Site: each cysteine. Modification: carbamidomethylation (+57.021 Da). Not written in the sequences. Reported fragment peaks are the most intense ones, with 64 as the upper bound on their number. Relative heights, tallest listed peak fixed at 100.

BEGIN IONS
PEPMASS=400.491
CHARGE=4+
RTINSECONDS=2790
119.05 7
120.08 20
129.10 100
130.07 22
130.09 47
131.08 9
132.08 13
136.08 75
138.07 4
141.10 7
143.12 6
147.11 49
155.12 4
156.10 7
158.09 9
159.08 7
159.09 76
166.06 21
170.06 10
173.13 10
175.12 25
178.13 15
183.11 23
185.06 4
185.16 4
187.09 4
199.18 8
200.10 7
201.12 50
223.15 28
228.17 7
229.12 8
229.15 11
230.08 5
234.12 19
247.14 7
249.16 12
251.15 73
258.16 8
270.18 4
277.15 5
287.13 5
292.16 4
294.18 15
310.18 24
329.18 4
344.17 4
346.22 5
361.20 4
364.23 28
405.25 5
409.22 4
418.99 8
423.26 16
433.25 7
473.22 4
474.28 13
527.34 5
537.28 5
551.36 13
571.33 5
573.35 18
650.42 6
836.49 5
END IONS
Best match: LLHLSAQWVKLYK (95%)
Bond coverage: 6 of 12
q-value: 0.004
Ions assigned: y1-H2O 129.10, Imm-W 159.09, Imm-Y 136.08, y1 147.11, y1-NH3 130.09, b3 364.23, y2 310.18, y3 423.26, y4 551.36, a2 199.18, y5 650.42, b3-H2O 346.22, y3-H2O 405.25, SAQ internal 287.13, HLSA internal 409.22, y2-H2O 292.16, SAQW internal 473.22

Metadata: The digest was prepared with trypsin. Fragmented by HCD.